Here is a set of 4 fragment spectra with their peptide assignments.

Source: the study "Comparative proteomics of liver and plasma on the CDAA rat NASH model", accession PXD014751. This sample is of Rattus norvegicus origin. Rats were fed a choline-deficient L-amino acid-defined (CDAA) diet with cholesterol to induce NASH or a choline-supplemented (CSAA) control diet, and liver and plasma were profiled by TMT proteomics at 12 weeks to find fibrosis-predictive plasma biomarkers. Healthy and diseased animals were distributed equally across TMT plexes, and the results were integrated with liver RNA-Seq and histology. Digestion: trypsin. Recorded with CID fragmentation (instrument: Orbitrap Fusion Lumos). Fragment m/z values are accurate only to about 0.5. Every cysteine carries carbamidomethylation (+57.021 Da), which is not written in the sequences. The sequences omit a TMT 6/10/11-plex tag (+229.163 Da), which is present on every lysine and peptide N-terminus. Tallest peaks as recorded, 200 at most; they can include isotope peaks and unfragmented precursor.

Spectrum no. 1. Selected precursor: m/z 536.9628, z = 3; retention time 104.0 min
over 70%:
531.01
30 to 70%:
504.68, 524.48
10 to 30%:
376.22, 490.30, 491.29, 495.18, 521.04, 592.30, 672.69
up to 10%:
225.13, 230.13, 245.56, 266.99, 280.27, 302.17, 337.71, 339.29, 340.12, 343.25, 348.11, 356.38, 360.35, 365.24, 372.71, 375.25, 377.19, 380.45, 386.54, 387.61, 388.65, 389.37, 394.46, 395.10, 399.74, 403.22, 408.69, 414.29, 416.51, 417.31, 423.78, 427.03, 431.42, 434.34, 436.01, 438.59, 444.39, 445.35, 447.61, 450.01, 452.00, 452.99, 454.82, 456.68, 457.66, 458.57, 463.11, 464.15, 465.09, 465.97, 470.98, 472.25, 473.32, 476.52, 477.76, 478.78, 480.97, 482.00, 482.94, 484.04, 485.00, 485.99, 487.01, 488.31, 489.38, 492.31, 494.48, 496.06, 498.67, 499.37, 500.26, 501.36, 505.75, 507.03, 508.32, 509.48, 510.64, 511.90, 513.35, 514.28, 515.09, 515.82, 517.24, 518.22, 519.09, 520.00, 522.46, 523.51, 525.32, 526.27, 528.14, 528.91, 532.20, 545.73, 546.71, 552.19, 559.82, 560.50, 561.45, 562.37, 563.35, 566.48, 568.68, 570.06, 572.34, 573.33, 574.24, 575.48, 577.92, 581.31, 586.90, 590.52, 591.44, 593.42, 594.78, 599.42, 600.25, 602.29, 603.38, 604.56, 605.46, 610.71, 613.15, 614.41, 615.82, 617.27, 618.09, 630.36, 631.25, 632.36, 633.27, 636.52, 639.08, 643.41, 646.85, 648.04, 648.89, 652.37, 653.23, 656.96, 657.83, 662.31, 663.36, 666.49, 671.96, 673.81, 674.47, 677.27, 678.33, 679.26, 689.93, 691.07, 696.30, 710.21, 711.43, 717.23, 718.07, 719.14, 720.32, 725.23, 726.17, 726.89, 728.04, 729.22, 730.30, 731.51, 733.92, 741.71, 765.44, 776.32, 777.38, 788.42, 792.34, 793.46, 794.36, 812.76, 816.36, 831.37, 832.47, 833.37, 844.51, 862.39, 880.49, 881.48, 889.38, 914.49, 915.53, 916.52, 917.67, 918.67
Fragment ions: y1 +K 376.22, y2 +D 491.29, y3 +T 592.30, y5²⁺ +SH 408.69, y6²⁺ +Y 490.30, b2 +GF 434.34, b4 +PV 630.36, b5 +Y 793.46, b6 +S 880.49, b7²⁺ +H 509.48, b8²⁺ +T 559.82, b7-H2O²⁺ 500.26, prec-H2O³⁺ 531.01, y1+i 377.19, y2+i 492.31, y3+i 593.42, b4+i 631.25, b5+i 794.36, b6+i 881.48
Possible sequences:
  GFPVYSHTDK, 0.99
Precursor mass error: -3.0 ppm
Organism: Rattus norvegicus

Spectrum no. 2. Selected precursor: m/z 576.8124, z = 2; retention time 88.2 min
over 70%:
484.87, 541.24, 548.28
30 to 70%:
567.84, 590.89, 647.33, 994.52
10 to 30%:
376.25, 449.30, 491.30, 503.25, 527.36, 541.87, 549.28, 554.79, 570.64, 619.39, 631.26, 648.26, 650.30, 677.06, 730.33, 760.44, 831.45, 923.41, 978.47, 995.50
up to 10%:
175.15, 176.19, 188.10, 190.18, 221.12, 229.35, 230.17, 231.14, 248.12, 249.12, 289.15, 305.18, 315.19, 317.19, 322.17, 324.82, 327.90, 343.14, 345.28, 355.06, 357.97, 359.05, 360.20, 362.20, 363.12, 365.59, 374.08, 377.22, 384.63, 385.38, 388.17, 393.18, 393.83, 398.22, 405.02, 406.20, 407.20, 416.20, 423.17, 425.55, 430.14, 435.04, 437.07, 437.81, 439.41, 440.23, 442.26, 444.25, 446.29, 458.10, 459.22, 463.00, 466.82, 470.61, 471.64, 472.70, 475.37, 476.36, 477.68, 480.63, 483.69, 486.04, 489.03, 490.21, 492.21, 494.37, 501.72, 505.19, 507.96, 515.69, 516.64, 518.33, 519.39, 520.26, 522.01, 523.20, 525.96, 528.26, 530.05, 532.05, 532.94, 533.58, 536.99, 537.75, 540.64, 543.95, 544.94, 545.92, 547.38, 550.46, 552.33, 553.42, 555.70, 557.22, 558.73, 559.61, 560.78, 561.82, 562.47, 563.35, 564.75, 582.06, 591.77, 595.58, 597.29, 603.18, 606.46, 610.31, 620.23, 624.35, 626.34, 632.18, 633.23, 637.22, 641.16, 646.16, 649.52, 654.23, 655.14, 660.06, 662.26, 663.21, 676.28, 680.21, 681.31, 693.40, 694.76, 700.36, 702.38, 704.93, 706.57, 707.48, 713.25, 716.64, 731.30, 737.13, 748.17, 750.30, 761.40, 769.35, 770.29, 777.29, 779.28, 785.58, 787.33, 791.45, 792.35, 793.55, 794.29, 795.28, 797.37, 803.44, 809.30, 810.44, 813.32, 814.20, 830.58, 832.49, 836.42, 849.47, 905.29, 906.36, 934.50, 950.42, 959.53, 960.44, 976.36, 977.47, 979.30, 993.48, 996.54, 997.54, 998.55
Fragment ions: y1 +R 175.15, y3 +TF 423.17, y5 +QV 650.30, y7 +GE 836.42, b1 +S 317.19, b3 +GE 503.25, b4 +Q 631.26, b5 +V 730.33, b6 +T 831.45, b7 +F 978.47, y3-NH3 406.20, y4-NH3 505.19, b6-H2O 813.32, b7-H2O 960.44, prec-H2O²⁺ 567.84, b4+i 632.18, b5+i 731.30, b6-H2O+i 814.20, b6+i 832.49, b7+i 979.30
Possible sequences:
  SGEQVTFR, 0.99
Precursor mass error: -3.1 ppm

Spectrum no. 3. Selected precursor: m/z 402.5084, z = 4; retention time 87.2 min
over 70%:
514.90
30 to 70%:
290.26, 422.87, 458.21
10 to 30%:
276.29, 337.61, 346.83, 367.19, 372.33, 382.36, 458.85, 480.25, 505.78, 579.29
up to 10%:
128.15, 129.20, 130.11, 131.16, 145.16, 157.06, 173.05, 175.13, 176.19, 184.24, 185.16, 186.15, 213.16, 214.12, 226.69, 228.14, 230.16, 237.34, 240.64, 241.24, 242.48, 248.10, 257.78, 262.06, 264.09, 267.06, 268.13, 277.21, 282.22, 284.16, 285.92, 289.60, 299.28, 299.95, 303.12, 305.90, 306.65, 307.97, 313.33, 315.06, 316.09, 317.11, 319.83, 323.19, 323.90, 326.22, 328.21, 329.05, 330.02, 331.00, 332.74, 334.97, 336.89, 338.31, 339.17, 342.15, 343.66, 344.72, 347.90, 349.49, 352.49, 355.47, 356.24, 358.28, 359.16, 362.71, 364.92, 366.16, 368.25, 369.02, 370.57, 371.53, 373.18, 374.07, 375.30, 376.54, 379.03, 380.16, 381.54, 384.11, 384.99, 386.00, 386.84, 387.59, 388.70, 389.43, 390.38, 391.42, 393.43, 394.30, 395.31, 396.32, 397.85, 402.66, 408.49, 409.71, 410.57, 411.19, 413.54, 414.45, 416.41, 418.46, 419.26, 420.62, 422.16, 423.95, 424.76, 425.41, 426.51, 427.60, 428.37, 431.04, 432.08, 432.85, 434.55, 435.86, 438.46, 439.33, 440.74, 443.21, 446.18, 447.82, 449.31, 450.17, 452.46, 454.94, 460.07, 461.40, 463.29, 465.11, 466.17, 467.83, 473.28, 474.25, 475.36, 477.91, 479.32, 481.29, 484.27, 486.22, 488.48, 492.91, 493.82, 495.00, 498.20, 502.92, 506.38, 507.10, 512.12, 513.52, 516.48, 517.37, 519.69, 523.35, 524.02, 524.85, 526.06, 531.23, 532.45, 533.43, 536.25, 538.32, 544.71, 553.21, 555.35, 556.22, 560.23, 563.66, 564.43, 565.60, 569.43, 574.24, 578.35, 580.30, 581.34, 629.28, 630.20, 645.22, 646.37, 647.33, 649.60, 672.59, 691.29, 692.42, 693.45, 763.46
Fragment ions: y5²⁺ 372.33, y6²⁺ +T 422.87, y6³⁺ 282.22, y7²⁺ +A 458.21, y8²⁺ +I 514.90, y9²⁺ +V 564.43, b1 +H 367.19, b2 +I 480.25, b2²⁺ 240.64, b3 +V 579.29, b3²⁺ 290.26, b4 +I 692.42, b4²⁺ 346.83, b5²⁺ +A 382.36, b6²⁺ +T 432.85, y6-H2O³⁺ 276.29, y7-H2O²⁺ 449.31, y8-H2O²⁺ 505.78, y8-H2O³⁺ or b4-H2O²⁺ 337.61, b1+i 368.25, b2+i 481.29, b3+i 580.30, b4+i 693.45
Possible sequences:
  HIVIATGGRPK, 0.99
Precursor mass error: -2.5 ppm
Organism: Rattus norvegicus

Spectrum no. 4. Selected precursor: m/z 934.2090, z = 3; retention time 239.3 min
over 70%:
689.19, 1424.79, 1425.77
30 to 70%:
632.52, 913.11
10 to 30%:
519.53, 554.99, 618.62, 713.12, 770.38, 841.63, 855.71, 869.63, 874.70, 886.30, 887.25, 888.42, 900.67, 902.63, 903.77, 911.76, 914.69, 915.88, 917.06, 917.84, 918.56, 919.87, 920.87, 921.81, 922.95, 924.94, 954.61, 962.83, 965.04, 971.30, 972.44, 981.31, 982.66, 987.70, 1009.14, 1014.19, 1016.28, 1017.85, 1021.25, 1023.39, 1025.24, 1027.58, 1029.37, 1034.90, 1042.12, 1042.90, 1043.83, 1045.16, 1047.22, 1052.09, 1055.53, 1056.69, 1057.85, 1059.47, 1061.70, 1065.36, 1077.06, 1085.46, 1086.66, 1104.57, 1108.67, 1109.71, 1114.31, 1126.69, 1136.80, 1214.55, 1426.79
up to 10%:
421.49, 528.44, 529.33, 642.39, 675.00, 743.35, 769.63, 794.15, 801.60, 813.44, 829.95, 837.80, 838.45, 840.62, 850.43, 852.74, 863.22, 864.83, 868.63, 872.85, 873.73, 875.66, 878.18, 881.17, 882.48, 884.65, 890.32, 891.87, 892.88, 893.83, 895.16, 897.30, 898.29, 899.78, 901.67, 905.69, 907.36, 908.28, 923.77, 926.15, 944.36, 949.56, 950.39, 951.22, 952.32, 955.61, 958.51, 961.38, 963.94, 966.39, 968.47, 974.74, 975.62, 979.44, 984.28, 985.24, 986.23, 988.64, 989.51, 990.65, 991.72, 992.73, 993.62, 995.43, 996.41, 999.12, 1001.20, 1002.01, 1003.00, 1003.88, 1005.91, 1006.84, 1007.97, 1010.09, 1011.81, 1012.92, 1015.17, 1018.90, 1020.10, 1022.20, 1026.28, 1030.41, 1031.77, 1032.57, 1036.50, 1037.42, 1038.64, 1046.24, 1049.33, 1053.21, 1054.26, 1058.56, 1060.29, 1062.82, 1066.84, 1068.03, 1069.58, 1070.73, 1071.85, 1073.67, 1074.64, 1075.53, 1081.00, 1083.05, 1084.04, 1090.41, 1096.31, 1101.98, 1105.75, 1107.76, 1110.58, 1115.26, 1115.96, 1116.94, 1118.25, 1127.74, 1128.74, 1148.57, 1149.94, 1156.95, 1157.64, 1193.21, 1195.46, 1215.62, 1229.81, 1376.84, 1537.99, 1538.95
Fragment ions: y7 801.60, y8 +V 900.67, y10 +QE 1157.64, y11 +G 1214.55, y13 +PL 1424.79, y13²⁺ 713.12, y14 +L 1537.99, y19²⁺ 1016.28, y21²⁺ +LQ 1136.80, b4 642.39, b5 +Q 770.38, b6 +A 841.63, b7 +L 954.61, b8 +T 1055.53, b9 +A 1126.69, b10²⁺ +H 632.52, b11 +L 1376.84, b11²⁺ 689.19, b19²⁺ 1114.31, b9-H2O 1108.67, y8+i 901.67, b7+i 955.61, b8+i 1056.69, b9-H2O+i 1109.71, b9+i 1127.74, y11+i 1215.62, y13+i 1425.77, y14+i 1538.95
Possible sequences:
  LSVLQALTAHLPLGQEVNLSQLAR, 0.99
Precursor mass error: -4.3 ppm
Organism: Rattus norvegicus